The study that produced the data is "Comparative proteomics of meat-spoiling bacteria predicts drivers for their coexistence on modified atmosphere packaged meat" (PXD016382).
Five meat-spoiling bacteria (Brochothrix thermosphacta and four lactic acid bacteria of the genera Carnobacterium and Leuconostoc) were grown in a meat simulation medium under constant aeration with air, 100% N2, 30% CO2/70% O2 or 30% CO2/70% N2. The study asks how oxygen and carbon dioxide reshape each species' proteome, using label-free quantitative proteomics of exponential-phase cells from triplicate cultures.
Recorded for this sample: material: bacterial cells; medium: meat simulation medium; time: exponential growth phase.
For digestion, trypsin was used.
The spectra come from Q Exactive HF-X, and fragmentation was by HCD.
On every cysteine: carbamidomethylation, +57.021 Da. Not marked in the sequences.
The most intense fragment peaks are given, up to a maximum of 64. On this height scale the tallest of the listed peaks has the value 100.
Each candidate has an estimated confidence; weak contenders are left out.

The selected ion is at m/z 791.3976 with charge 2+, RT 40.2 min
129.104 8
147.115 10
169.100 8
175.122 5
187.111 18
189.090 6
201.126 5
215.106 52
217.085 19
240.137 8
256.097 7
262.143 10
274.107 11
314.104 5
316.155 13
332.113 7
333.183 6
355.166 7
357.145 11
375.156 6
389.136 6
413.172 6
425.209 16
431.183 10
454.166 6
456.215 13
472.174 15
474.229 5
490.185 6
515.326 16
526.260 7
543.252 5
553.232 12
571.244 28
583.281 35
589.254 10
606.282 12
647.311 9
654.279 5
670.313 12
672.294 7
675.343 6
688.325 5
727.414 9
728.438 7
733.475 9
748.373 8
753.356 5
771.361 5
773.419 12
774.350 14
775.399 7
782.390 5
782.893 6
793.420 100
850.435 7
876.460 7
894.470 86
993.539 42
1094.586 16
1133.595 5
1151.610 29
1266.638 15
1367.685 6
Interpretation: VDTDGTVTPIGTYDK
ID confidence: 99%
PTMs: none | Calculated mass: 1580.7570 Da | Precursor error: +15.0 ppm | Share of listed intensity explained: 74% | Bond coverage: 12 of 14 | Protein's organism: Brochothrix thermosphacta
Matched peaks:
147.12	y(1)
262.14	y(2)
425.21	y(3)
526.26	y(4)
583.28	y(5)
793.42	y(7)
894.47	y(8)
993.54	y(9)
1094.59	y(10)
1151.61	y(11)
1266.64	y(12)
1367.69	y(13)
215.11	b(2)
316.16	b(3)
431.18	b(4)
589.25	b(6)
688.33	b(7)
129.10	y(1)-H2O
876.46	y(8)-H2O
1133.60	y(11)-H2O
675.34	y(13)-H2O 2+
413.17	b(4)-H2O
571.24	b(6)-H2O
670.31	b(7)-H2O
771.36	b(8)-H2O
187.11	a(2)
782.39	precursor-H2O 2+
189.09	int. DT-CO
201.13	int. TV
217.09	int. DT
256.10	int. TDG-H2O
274.11	int. TDG
314.10	int. DTD-H2O
332.11	int. DTD
375.16	int. TDGT
389.14	int. DTDG
647.31	int. PIGTYD
782.89	precursor-H2O 2+ 13C